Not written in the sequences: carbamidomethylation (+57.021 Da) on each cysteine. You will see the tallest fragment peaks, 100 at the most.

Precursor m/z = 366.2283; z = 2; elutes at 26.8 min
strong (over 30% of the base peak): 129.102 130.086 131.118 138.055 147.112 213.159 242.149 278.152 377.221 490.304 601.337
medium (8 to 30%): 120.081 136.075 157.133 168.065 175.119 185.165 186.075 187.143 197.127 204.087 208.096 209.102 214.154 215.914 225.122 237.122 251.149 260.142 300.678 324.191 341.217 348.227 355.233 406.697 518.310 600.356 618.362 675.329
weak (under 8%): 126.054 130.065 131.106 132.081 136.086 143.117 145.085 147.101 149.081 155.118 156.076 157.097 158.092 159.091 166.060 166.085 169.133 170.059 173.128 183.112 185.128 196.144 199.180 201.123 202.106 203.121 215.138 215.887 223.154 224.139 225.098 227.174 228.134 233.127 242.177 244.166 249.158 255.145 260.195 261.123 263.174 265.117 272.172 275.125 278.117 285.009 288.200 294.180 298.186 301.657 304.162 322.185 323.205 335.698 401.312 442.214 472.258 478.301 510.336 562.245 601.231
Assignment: GAIVMLK - low, 40%
Precursor neutral mass: 730.442 Da
Assigned peaks: y1 at 147.11, y2 at 260.20, y4 at 490.30, b3 at 242.15, b4 at 341.22, b5 at 472.26, y1-H2O at 129.10, y1-NH3 at 130.09, b3-H2O at 224.14, b4-H2O at 323.21, a3 at 214.15

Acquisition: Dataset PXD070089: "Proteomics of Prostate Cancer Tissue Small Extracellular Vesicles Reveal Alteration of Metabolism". Organism(s): Mus musculus. Conditions of this sample: material: prostate tissue small extracellular vesicles; extract: ultracentrifugation with iodixanol density cushion. Protease for the digest: trypsin. Mass spectrometer Q Exactive HF, fragmentation HCD.